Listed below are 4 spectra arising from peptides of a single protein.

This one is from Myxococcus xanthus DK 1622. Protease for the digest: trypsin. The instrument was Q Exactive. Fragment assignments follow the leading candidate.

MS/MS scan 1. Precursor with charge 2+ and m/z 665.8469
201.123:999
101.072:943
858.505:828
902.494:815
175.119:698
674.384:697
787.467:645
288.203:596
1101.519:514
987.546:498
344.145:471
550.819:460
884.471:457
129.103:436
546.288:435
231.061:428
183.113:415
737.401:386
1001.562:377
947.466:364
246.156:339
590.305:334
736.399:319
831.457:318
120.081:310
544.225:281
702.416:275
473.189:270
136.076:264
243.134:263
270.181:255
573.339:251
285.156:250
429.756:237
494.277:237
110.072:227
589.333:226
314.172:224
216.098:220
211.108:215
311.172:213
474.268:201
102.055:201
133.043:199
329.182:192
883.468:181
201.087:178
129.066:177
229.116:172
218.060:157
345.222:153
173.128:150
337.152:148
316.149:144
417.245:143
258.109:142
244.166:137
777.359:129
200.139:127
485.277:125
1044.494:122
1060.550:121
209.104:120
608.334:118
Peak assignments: 175.119 y1, 288.203 y2, 417.245 y3, 546.288 y4, 674.384 y5, 787.467 y6, 858.505 y7, 429.756 y7²⁺, 987.546 y8, 494.277 y8²⁺, 550.819 y9²⁺, 608.334 y10²⁺, 231.061 b2, 344.145 b3, 473.189 b4, 544.225 b5, 329.182 y5-NH3²⁺, 485.277 y8-H2O²⁺, 316.149 a3, 314.172 internal-LEA, 102.055 Imm-E
Top hit: DDLEALKEELR
Match probability: 0.99
Apparently also in the isolation window: EVGC[+57.0215]FYVEVAR [z=2] - 229.116 b2, 246.156 y2, 345.222 y3, 474.268 y4, 573.339 y5, 736.399 y6, 883.468 y7

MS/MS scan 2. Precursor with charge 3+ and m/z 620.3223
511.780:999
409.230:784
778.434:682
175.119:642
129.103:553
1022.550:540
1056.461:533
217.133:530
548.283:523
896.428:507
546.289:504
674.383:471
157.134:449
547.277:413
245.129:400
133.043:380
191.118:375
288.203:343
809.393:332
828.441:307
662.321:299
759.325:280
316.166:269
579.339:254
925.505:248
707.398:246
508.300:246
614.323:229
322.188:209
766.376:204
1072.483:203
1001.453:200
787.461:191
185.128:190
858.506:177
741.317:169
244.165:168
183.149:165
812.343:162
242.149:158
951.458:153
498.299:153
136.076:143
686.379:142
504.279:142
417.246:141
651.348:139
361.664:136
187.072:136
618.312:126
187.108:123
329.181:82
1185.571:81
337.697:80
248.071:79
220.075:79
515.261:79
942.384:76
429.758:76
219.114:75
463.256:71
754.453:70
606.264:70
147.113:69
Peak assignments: 175.119 y1, 288.203 y2, 417.246 y3, 546.289 y4, 674.383 y5, 337.697 y5²⁺, 787.461 y6, 858.506 y7, 429.758 y7²⁺, 187.072 b2, 759.325 b7, 1001.453 b9, 1072.483 b10, 1185.571 b11, 329.181 y5-NH3²⁺, 828.441 y14-NH3²⁺, 741.317 b7-H2O, 614.323 precursor-H2O³⁺
Top hit: EGVSRDDLEALKEELR
Match probability: 0.99
Apparently also in the isolation window: AFPFAQAVPHR [z=2] - 219.114 b2, 316.166 b3, 409.230 y3, 508.300 y4, 579.339 y5, 707.398 y6, 778.434 y7, 925.505 y8, 1022.550 y9

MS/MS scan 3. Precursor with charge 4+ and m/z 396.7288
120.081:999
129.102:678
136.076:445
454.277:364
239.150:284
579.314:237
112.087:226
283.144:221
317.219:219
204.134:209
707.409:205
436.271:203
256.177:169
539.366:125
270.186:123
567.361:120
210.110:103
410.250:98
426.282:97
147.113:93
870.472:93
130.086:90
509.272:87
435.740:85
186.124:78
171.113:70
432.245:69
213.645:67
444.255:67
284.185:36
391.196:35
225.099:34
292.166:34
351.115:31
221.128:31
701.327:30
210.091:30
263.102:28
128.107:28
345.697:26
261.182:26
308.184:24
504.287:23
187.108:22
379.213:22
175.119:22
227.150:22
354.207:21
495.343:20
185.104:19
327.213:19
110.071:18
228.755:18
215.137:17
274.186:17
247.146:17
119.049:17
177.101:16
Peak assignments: 147.113 y1, 204.134 y2, 317.219 y3, 432.245 y4, 579.314 y5, 707.409 y6, 354.207 y6²⁺, 870.472 y7, 435.740 y7²⁺, 509.272 y8²⁺, 256.177 b2, 454.277 b4, 567.361 b5, 284.185 b5²⁺, 129.102 y1-H2O, 130.086 y1-NH3, 186.124 y2-H2O, 187.108 y2-NH3, 345.697 y6-NH3²⁺, 239.150 b2-NH3, 120.081 b2-NH3²⁺, 436.271 b4-H2O, 426.282 a4, 539.366 a5, 171.113 internal-LG, 215.137 internal-TL, 263.102 internal-FD, 292.166 internal-YK, 391.196 internal-KFD, 112.087 Imm-R-NH3, 136.076 Imm-Y
Top hit: VRPTLFYKFDLGK
Match probability: 0.99

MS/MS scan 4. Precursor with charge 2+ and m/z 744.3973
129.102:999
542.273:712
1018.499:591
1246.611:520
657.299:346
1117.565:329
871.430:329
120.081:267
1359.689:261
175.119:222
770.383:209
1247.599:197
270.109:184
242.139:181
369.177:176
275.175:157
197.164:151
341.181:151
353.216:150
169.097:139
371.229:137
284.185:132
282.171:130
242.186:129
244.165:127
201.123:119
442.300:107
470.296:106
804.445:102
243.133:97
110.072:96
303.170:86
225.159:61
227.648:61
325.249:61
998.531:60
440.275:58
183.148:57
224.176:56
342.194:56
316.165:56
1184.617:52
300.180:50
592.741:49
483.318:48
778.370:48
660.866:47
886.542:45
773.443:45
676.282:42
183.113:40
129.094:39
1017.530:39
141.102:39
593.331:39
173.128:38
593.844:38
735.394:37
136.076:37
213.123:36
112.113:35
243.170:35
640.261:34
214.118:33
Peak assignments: 175.119 y1, 542.273 y4, 657.299 y5, 770.383 y6, 871.430 y7, 1018.499 y8, 1117.565 y9, 1246.611 y10, 1359.689 y11, 242.186 b2, 371.229 b3, 470.296 b4, 224.176 b2-H2O, 225.159 b2-NH3, 353.216 b3-H2O, 442.300 a4, 735.394 precursor-H2O²⁺, 243.133 internal-LE, 120.081 Imm-F, 136.076 Imm-Y
Top hit: KLEVFTLDGYFR
Match probability: 0.99

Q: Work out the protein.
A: TIGR04551 family protein (MXAN_5931, Q1CZV5).

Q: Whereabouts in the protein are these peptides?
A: EGVSRDDLEALKEELR (125-140), DDLEALKEELR (130-140), KLEVFTLDGYFR (168-179), VRPTLFYKFDLGK (180-192).

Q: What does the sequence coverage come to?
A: covered=41; length=671 residues; coverage=6%